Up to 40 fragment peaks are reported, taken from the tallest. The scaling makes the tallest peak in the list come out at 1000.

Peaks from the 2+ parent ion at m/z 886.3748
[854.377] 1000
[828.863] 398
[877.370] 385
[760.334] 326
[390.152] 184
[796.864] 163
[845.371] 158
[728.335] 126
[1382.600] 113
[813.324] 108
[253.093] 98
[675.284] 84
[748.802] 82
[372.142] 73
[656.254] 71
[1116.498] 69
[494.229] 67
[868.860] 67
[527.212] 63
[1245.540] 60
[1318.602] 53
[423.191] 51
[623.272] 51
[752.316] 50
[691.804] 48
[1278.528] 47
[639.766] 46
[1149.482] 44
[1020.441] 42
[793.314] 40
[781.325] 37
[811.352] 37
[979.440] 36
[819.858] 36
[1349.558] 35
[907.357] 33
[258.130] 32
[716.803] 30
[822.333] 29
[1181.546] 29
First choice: DHHHEHNIEEAM[Oxidation]EK
Estimated confidence: 99%
Not ruled out: -
Formula: C72H106N24O27S; Theoretical neutral mass: 1770.7380 Da; Precursor mass error: -1.7 ppm; Explained intensity: 91%; Bond coverage: 13 of 13; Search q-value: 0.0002; Source protein: F-BAR domain-containing protein (HPBE_LOCUS9834, A0A3P7ZEG5); Neutral mass: 1770.735 Da; Order taken from the database: none
Peak annotations:
253.093 → b(2)
372.142 → b(3)-H2O
390.152 → b(3)
423.191 → y(3)
494.229 → y(4)
527.212 → b(4)
623.272 → y(5)
639.766 → b(10)^2
656.254 → b(5)
675.284 → b(11)^2
691.804 → y(11)^2
728.335 → y(12)-CH4SO^2
748.802 → b(12)^2
752.316 → y(6)
760.334 → y(12)^2
793.314 → b(6)
796.864 → y(13)-CH4SO^2
813.324 → b(13)^2
819.858 → y(13)-H2O^2
828.863 → y(13)^2
854.377 → parent-CH4SO^2
877.370 → parent-H2O^2
907.357 → b(7)
979.440 → y(8)
1020.441 → b(8)
1116.498 → y(9)
1149.482 → b(9)
1181.546 → y(10)-CH4SO
1245.540 → y(10)
1278.528 → b(10)
1318.602 → y(11)-CH4SO
1349.558 → b(11)
1382.600 → y(11)

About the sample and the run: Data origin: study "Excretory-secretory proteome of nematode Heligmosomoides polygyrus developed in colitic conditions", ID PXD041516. The sample analysed here came from Heligmosomoides polygyrus bakeri. Recorded for this sample: material: excretory-secretory products; time: L4 stage (6 days post infection). The proteins underwent trypsin digestion. The mass spectrometer was LTQ Orbitrap Elite.